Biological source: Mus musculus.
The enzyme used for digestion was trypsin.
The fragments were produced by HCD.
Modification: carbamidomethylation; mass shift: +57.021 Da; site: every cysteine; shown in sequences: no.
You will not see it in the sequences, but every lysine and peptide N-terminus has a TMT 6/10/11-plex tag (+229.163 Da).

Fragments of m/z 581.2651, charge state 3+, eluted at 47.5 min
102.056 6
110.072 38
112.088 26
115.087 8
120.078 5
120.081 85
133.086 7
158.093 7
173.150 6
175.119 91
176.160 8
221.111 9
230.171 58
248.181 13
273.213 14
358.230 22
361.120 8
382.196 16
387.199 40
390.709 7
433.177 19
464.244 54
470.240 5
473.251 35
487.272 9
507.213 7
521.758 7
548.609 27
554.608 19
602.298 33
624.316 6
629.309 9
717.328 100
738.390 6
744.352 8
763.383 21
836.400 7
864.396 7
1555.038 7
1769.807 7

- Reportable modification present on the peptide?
  Yes, as follows: phosphorylation on T9.

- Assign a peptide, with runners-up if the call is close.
  QEDDFPGRT[Phospho]PDR
How sure: very strong, 99%

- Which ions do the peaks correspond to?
  175.119 [y1+], 387.199 [y3+], 358.230 [b1+], 487.272 [b2+], 602.298 [b3+], 717.328 [b4+], 864.396 [b5+], 158.093 [y1-NH3+], 390.709 [y7-H3PO4++], 464.244 [y8-H3PO4++], 521.758 [y9-H3PO4++], 629.309 [b9-H3PO4++], 836.400 [a5+], 548.609 [prec-H3PO4+++], 102.056 [imm E], 112.088 [imm R-NH3], 120.081 [imm F], 230.171 [intact tag]

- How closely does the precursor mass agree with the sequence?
  Error in ppm: +3.6 (calculated m/z 581.2630).